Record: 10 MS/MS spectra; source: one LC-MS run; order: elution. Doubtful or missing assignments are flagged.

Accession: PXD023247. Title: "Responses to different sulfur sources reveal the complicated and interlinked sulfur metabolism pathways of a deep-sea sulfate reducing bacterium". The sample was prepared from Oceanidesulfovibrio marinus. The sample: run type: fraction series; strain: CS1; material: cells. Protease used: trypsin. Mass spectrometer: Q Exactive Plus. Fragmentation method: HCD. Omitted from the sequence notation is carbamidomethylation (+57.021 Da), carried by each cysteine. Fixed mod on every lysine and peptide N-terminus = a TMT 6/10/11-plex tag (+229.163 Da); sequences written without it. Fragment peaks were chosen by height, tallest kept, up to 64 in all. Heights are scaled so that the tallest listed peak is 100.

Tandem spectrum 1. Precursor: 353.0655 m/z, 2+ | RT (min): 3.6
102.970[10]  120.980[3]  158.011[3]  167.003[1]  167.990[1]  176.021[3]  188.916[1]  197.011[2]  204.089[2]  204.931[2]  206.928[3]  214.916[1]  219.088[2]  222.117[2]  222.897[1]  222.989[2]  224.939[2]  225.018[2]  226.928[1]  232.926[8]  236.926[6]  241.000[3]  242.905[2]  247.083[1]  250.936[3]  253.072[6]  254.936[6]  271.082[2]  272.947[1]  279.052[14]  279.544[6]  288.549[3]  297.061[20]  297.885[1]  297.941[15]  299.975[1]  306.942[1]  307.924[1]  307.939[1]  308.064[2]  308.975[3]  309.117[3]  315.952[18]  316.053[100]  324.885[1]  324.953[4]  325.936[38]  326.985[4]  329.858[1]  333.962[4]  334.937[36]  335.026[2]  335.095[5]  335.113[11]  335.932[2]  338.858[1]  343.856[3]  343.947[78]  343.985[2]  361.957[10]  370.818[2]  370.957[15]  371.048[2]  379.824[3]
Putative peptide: no reliable match

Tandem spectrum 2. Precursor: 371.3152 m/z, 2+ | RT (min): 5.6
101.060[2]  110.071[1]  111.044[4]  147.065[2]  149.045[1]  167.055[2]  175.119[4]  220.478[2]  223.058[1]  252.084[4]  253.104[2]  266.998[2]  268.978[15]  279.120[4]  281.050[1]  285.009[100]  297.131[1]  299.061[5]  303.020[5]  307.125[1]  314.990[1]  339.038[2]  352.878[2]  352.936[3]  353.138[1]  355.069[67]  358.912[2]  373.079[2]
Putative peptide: none found

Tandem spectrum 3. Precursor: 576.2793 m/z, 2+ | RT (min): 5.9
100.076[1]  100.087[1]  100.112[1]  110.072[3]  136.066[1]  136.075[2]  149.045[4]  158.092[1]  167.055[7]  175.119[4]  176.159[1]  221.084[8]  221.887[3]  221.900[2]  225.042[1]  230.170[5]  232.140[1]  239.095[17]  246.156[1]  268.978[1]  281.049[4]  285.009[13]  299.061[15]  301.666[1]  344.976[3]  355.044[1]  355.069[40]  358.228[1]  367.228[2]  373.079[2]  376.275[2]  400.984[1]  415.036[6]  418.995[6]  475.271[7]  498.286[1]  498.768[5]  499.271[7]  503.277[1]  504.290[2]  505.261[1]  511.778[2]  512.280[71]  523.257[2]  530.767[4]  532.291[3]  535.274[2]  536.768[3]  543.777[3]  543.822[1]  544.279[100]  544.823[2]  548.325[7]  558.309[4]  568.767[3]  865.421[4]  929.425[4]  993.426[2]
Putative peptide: no reliable match

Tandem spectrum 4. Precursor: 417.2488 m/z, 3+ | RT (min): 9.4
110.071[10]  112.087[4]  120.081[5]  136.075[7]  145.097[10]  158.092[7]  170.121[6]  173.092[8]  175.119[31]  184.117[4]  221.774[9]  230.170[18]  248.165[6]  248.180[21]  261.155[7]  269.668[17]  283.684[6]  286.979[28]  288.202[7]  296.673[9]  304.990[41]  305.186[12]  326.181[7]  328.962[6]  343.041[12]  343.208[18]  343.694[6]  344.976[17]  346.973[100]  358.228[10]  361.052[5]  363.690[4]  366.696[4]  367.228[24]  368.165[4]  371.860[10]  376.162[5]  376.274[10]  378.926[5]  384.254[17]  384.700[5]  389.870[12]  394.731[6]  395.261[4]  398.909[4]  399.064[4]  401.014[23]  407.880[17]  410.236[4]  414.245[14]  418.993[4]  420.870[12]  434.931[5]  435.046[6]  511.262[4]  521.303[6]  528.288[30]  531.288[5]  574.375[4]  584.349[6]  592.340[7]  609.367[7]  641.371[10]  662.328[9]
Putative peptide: none found

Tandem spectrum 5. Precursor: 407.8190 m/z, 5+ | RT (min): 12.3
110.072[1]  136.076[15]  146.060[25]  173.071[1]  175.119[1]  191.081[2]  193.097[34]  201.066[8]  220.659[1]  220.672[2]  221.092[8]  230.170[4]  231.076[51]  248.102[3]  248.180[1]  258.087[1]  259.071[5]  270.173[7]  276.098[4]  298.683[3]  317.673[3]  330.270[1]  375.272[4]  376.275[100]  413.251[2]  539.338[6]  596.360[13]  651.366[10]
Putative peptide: unknown

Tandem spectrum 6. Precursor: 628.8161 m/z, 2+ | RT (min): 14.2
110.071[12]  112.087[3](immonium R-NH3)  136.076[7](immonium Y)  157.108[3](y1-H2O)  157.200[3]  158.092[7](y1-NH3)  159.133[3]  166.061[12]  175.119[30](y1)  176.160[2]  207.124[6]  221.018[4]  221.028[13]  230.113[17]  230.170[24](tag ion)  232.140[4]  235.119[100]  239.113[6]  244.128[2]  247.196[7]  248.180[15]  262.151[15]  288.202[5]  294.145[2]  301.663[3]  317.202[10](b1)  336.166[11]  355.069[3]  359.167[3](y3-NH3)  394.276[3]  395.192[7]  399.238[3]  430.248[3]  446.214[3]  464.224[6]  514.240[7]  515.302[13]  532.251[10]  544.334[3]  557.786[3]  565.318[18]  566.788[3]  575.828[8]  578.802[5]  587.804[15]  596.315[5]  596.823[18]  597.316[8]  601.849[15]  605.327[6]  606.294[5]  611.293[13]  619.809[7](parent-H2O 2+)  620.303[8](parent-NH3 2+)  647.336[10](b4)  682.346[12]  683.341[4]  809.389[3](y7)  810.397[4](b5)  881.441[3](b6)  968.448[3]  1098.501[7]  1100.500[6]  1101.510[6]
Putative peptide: SMAQYASNR (0.90)
Error: -0.4 ppm
Explained intensity: 21%
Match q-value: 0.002
Order not shown by the fragments: A3-Q4, S7-N8

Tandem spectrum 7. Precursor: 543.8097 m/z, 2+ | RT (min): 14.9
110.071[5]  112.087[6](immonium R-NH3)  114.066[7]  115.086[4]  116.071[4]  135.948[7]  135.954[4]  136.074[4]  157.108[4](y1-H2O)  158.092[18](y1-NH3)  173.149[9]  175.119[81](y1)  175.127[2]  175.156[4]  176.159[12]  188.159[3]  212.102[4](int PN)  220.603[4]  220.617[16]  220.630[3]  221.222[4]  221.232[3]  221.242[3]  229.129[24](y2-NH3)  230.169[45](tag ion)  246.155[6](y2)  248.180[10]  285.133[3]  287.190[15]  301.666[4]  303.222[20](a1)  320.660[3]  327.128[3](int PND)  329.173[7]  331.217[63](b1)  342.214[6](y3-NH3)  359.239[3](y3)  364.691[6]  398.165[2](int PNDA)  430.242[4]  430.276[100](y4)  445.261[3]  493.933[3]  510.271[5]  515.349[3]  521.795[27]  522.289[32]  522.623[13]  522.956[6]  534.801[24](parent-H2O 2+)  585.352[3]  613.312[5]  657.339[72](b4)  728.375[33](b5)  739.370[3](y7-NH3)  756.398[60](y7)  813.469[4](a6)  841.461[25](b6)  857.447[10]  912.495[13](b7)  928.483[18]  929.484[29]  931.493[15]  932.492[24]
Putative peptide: TPNDALAR (0.80)

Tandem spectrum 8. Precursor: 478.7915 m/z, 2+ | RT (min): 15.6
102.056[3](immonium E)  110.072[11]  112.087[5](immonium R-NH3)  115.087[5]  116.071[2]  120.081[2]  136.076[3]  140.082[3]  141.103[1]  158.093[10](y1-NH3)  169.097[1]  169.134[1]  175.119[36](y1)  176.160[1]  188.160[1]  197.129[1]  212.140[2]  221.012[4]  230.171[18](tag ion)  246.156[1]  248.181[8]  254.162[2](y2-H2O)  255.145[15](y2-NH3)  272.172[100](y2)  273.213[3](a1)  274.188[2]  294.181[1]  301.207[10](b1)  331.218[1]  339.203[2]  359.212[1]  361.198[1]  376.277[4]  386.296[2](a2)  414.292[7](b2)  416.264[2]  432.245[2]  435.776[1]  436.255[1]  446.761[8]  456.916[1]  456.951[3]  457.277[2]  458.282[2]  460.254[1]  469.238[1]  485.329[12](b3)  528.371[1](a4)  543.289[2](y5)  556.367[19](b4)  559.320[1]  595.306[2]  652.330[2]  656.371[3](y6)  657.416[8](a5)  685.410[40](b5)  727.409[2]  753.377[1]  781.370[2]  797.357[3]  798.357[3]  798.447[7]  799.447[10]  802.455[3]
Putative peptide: ALAAEPR (0.80)

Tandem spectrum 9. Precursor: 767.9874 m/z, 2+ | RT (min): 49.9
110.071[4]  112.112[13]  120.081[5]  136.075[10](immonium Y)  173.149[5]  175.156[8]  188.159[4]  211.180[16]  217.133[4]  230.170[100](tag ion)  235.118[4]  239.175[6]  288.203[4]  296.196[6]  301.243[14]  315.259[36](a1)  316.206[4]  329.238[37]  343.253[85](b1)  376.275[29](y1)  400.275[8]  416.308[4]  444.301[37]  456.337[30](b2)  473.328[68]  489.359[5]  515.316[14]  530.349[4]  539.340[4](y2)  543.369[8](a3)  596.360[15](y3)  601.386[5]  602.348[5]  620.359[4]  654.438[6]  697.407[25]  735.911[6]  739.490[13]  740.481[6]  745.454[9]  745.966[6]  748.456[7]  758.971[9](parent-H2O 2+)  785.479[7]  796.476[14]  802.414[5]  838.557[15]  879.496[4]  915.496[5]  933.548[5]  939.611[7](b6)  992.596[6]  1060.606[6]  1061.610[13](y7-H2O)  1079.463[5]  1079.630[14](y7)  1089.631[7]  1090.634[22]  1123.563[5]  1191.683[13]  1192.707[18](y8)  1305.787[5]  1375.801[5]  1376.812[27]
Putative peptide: ILDRLVGYK (0.35)
Likely also present: ITPLMFQPK/2 at m/z 766.97, with b2 at 444.301, y2 at 473.328, y3 at 601.386, b4 at 654.438, y4 at 748.456, b5 at 785.479, y5 at 879.496, b7 at 1060.606, y7 at 1089.631

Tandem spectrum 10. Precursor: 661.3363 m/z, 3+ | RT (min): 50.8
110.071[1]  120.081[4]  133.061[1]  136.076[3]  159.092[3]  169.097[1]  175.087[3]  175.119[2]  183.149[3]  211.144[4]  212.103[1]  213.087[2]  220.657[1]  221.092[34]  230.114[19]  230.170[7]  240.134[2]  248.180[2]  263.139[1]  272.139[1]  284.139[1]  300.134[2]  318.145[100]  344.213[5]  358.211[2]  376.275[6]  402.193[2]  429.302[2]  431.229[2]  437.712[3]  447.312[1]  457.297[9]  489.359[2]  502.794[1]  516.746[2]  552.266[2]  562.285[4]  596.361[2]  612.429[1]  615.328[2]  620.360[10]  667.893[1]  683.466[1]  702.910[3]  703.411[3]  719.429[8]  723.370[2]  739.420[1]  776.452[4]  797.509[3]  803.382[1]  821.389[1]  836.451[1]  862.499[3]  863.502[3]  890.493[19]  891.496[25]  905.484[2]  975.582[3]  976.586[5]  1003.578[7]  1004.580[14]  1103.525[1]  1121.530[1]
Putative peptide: no peptide assigned